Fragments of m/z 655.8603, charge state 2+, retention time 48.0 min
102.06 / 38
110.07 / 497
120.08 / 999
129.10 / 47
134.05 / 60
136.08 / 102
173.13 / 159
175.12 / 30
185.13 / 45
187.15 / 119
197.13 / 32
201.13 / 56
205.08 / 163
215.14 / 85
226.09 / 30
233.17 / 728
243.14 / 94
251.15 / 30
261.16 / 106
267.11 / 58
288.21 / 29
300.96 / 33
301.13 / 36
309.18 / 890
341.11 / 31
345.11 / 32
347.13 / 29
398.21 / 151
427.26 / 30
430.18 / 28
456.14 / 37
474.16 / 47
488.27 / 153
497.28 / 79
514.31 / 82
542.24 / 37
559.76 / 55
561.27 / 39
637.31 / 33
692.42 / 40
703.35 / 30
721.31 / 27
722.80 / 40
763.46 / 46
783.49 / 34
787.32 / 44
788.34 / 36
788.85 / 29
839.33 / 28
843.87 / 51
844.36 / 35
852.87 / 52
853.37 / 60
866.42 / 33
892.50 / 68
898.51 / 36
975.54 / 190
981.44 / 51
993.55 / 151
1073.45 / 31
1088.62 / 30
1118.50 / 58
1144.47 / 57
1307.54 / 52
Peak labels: immonium E at 102.06 | immonium H at 110.07 | y1 at 134.05 | y2 at 205.08 | b9-H2O²⁺ at 488.27 | b9²⁺ at 497.28 | b6 at 692.42 | b7 at 763.46 | b8 at 892.50 | b9-H2O at 975.54 | b9 at 993.55 | b10-H2O at 1088.62
ID: LLNHTLAETLAD
P(correct): 99%
Mods: none
Chemical formula: C57H95N15O20
Calculated monoisotopic mass: 1309.6878 Da
Precursor error: +13.9 ppm
Explained intensity: 23%
Cleavages seen: 6 of 11
Cleavage: one end was not made by the enzyme

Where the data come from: Conditions of this sample: material: bacterial cells; medium: meat simulation medium; time: exponential growth phase. Enzyme: trypsin. Acquisition details: instrument Q Exactive HF-X, fragmentation HCD.